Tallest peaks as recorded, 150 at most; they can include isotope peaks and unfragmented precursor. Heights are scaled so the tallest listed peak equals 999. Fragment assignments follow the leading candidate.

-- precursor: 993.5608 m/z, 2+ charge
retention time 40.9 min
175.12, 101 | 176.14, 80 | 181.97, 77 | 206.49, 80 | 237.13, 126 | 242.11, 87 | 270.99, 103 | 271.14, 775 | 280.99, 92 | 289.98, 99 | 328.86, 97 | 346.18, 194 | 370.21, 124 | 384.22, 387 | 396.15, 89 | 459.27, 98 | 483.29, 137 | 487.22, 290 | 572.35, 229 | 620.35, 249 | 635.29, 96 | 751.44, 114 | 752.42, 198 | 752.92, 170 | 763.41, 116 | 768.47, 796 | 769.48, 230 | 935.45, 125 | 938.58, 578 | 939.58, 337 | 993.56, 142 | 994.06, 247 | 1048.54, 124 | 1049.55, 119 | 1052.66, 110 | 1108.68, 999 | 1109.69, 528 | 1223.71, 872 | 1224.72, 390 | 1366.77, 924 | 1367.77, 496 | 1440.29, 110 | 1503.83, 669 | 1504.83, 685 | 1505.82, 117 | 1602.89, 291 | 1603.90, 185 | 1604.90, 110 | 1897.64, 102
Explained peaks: 175.12 = y1 +R | 346.18 = y3 +GN | 459.27 = y4 +L | 572.35 = y5 +L | 768.47 = y7 +PV | 938.58 = y9 +GI | 1108.68 = y11 +GI | 1223.71 = y12 +D | 1366.77 = y13 +E(me) | 1503.83 = y14 +H | 752.42 = y14++ | 1602.89 = y15 +V | 271.14 = b3 +AAQ | 384.22 = b4 +I | 483.29 = b5 +V | 620.35 = b6 +H | 763.41 = b7 +E(me) | 935.45 = b9 +DG | 1048.54 = b10 +I | 751.44 = y7-NH3 | 993.56 = precursor++ | 237.13 = internal VH | 396.15 = internal HE(me)D | 752.92 = y14++ M+1 | 769.48 = y7 M+1 | 939.58 = y9 M+1 | 994.06 = precursor++ M+1 | 1049.55 = b10 M+1 | 1109.69 = y11 M+1 | 1224.72 = y12 M+1 | 1367.77 = y13 M+1 | 1504.83 = y14 M+1 | 1505.82 = y14 M+2 | 1603.90 = y15 M+1 | 1604.90 = y15 M+2
Interpretation: AAQIVHE(me)DGIGIPVLLGNR
Est. probability: 0.90
PTMs: methylation on E7
Error: +0.6 ppm
Matched intensity: 89%
Cleavages seen: 13 of 18
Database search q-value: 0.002
Residues the ladder does not order: A1-Q3, G11-I12, P13-V14, G17-N18

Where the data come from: Sample source (organism): Flavobacterium johnsoniae UW101. Recorded for this sample: strain: UW101; extract: SDS-PAGE gel bands, trypsin digest. Protease for the digest: trypsin. The spectra were recorded on Orbitrap Fusion Lumos.